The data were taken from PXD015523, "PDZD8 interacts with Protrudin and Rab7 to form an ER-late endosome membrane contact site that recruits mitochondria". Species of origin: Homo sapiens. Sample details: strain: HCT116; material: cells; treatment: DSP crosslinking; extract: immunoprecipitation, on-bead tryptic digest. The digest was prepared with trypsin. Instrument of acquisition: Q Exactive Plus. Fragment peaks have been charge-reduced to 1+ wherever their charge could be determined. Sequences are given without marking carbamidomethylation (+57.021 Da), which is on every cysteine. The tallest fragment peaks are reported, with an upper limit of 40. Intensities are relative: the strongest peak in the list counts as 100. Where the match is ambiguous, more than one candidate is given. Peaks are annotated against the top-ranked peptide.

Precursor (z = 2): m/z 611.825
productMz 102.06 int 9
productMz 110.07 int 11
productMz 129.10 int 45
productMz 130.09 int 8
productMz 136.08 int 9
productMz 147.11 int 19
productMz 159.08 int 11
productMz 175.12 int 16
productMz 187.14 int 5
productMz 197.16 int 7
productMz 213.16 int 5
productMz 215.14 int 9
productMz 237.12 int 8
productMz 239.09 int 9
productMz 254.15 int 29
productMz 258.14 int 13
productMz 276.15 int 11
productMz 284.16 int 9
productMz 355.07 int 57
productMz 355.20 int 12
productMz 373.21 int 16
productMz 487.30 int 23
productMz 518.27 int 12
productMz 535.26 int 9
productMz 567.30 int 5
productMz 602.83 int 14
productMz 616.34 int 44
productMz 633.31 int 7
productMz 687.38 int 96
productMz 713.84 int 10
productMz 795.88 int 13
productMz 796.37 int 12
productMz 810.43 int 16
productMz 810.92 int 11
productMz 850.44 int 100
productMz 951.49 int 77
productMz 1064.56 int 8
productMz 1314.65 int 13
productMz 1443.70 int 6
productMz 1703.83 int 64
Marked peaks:
mz,ion
850.44,y7
687.38,y6
951.49,y8
616.34,y5
254.15,b3-18
487.30,y4
373.21,b4
175.12,y1
355.20,b4-18
518.27,b5-18
159.08,b2
215.14,int. LT
102.06,immonium E
136.08,immonium Y
1064.56,y9
187.14,int. LT-28
567.30,y10-18(2+)
Candidate peptides:
* ASLTYAEAQLR 99%
Molecular formula: C53H87N15O18 | Share of listed intensity explained: 56% | Bond coverage: 7 of 10 | Protein: Exosome complex exonuclease RRP44 (DIS3, Q9Y2L1) | Species: Homo sapiens | Precursor neutral mass: 1221.635 Da | Order not fixed by the main ion series: A1-S2, A8-L10